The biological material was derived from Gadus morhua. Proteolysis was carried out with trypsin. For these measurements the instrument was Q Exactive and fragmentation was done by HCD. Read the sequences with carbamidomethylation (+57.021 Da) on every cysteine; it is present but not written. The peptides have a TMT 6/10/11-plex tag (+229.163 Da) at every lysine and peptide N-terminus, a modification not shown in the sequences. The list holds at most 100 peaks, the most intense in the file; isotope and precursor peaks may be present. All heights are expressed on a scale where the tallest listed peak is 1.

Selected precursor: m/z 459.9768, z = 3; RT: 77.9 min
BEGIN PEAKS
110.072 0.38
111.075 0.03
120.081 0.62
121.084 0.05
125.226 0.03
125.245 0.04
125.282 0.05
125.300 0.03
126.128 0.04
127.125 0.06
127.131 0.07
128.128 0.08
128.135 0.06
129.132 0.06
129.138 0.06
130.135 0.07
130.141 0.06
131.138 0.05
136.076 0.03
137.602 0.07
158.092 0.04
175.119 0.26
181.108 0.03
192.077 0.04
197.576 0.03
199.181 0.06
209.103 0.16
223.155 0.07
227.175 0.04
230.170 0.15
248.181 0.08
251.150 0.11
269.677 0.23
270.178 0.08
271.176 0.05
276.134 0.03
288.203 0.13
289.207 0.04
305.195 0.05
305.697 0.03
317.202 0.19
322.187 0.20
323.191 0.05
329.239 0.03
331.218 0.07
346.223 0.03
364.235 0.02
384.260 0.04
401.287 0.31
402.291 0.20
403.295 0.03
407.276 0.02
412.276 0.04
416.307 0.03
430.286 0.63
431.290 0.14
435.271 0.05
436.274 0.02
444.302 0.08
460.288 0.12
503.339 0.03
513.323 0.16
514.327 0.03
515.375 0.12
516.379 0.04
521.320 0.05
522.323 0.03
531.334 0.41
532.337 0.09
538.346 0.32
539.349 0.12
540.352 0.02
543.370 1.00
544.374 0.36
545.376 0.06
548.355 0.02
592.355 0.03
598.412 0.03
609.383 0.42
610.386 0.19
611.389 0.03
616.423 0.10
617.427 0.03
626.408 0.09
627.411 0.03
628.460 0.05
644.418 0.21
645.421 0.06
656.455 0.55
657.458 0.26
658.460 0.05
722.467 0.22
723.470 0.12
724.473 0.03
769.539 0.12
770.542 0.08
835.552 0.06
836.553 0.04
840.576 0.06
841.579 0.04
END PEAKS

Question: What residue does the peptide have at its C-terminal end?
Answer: Arginine, i.e. R.

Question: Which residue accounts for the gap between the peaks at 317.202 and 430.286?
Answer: Delta = 113.084; match: leucine or isoleucine (L/I) (residue mass 113.084).

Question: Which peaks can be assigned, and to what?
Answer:
  175.119 y(1)+ +R
  288.203 y(2)+ +I
  401.287 y(3)+ +L
  538.346 y(4)+ +H
  269.677 y(4)++
  609.383 y(5)+ +A
  305.195 y(5)++
  722.467 y(6)+ +L
  835.552 y(7)+ +L
  317.202 b(1)+ +S
  430.286 b(2)+ +L
  543.370 b(3)+ +L
  656.455 b(4)+ +L
  769.539 b(5)+ +L
  840.576 b(6)+ +A
  158.092 y(1)-NH3+
  271.176 y(2)-NH3+
  384.260 y(3)-NH3+
  521.320 y(4)-NH3+
  592.355 y(5)-NH3+
  412.276 b(2)-H2O+
  515.375 a(3)+
  628.460 a(4)+
  181.108 int AH-CO
  199.181 int LL-CO
  209.103 int AH
  223.155 int HL-CO
  227.175 int LL
  251.150 int HL
  322.187 int LAH
  364.235 int HLI
  435.271 int LLAH
  110.072 imm H
  230.170 tag ion
  126.128 tag reporter
  127.125 tag reporter
  127.131 tag reporter
  128.128 tag reporter
  128.135 tag reporter
  129.132 tag reporter
  129.138 tag reporter
  130.135 tag reporter
  130.141 tag reporter
  131.138 tag reporter
  111.075 imm H iso1
  270.178 y(4)++ iso1
  289.207 y(2)+ iso1
  305.697 y(5)++ iso1
  323.191 int LAH iso1
  431.290 b(2)+ iso1
  436.274 int LLAH iso1
  516.379 a(3)+ iso1
  522.323 y(4)-NH3+ iso1
  539.349 y(4)+ iso1
  540.352 y(4)+ iso2
  544.374 b(3)+ iso1
  545.376 b(3)+ iso2
  610.386 y(5)+ iso1
  611.389 y(5)+ iso2
  657.458 b(4)+ iso1
  658.460 b(4)+ iso2
  723.470 y(6)+ iso1
  724.473 y(6)+ iso2
  770.542 b(5)+ iso1
  836.553 y(7)+ iso1
  841.579 b(6)+ iso1

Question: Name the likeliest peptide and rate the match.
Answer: SLLLLAHLIR
Assignment confidence: almost certain, 99%

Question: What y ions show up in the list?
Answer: y1, y2, y3, y4, y5, y6 and y7.

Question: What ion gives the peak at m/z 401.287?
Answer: Peak at m/z 401.287, assigned y(3)+: the last 3 residues (LIR), charge 1+.